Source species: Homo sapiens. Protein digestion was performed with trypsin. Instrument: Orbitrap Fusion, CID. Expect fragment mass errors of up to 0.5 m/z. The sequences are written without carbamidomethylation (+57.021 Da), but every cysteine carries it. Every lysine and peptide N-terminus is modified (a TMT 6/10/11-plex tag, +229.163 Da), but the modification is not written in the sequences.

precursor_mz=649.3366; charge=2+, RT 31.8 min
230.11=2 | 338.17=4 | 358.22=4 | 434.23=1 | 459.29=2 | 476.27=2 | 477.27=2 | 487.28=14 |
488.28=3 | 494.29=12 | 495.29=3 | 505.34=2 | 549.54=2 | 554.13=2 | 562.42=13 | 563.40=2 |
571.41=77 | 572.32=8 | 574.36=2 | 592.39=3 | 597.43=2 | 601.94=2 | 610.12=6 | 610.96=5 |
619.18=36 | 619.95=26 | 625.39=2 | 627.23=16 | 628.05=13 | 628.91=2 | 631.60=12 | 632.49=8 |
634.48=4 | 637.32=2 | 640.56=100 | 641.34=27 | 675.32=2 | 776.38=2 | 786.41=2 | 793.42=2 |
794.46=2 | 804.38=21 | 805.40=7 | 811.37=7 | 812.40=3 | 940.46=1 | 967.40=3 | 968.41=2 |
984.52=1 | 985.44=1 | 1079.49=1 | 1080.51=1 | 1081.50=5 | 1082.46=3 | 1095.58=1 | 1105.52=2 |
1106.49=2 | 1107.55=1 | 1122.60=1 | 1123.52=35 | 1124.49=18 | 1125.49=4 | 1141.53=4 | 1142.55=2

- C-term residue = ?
  Residue: arginine (R).

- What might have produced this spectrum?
  QESTEYRR (confidence 0.99)

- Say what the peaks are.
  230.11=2 ? | 338.17=4 ? | 358.22=4 b1 | 434.23=1 ? | 459.29=2 ? | 476.27=2 ? | 477.27=2 y3-NH3 | 487.28=14 b2 |
488.28=3 b2 13C | 494.29=12 y3 | 495.29=3 y3 13C | 505.34=2 ? | 549.54=2 ? | 554.13=2 ? | 562.42=13 b7 2+ | 563.40=2 ? |
571.41=77 ? | 572.32=8 ? | 574.36=2 b3 | 592.39=3 ? | 597.43=2 ? | 601.94=2 ? | 610.12=6 ? | 610.96=5 ? |
619.18=36 ? | 619.95=26 ? | 625.39=2 ? | 627.23=16 ? | 628.05=13 ? | 628.91=2 ? | 631.60=12 ? | 632.49=8 ? |
634.48=4 ? | 637.32=2 ? | 640.56=100 precursor-H2O 2+ | 641.34=27 ? | 675.32=2 b4 | 776.38=2 ? | 786.41=2 ? | 793.42=2 y6-H2O |
794.46=2 ? | 804.38=21 b5 | 805.40=7 b5 13C | 811.37=7 y6 | 812.40=3 y6 13C | 940.46=1 ? | 967.40=3 b6 | 968.41=2 b6 13C |
984.52=1 ? | 985.44=1 ? | 1079.49=1 ? | 1080.51=1 ? | 1081.50=5 ? | 1082.46=3 ? | 1095.58=1 ? | 1105.52=2 b7-H2O |
1106.49=2 b7-NH3 | 1107.55=1 b7-NH3 13C | 1122.60=1 ? | 1123.52=35 b7 | 1124.49=18 b7 13C | 1125.49=4 ? | 1141.53=4 ? | 1142.55=2 ?